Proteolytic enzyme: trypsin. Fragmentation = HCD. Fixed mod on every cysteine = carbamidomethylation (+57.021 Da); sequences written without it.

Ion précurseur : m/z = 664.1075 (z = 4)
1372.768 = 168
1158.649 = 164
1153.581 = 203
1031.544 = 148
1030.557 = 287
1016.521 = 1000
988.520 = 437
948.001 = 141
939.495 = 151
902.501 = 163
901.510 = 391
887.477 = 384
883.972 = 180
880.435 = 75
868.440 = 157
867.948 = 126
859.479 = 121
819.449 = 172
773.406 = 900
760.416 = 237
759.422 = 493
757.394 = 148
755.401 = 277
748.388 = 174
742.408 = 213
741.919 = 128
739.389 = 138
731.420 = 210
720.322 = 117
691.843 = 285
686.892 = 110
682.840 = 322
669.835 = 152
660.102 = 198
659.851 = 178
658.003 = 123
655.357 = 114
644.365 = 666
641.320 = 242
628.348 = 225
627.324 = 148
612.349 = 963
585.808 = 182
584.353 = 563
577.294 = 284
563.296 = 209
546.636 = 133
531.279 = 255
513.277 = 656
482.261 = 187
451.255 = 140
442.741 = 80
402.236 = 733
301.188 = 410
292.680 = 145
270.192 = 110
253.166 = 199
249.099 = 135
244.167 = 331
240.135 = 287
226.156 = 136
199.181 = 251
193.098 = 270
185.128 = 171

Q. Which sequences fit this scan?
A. LRENVFQEHQTLKEKELETGPK
Confidence: 0.99

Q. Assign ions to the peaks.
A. y2 +PK (244.167) | y3 +G (301.188) | y4 +T (402.236) | y5 +E (531.279) | y6 +L (644.365) | y7 +E (773.406) | y8 +K (901.510) | y8(2+) (451.255) | y9 +E (1030.557) | y10 +K (1158.649) | y12 +TL (1372.768) | y12(2+) (686.892) | y14(2+) +HQ (819.449) | y14(3+) (546.636) | y15(2+) +E (883.972) | y16(2+) +Q (948.001) | b2 +LR (270.192) | b4 +EN (513.277) | b5 +V (612.349) | b6 +F (759.422) | b7 +Q (887.477) | b8 +E (1016.521) | b9 +H (1153.581) | b9(2+) (577.294) | b10(2+) +Q (641.320) | b11(2+) +T (691.843) | b12(2+) +L (748.388) | y2-H2O (226.156) | y7-H2O (755.401) | y8-NH3(2+) (442.741) | y13-H2O(2+) (741.919) | y13-NH3(2+) (742.408) | y16-NH3(2+) (939.495) | b2-NH3 (253.166) | b11-H2O(2+) (682.840) | b12-H2O(2+) (739.389) | b14-H2O(2+) (867.948) | b14-NH3(2+) (868.440) | a5 (584.353) | a6 (731.420) | a7 (859.479) | a8 (988.520) | precursor-NH3(4+) (659.851) | precursor-NH3(4+) M+1 (660.102)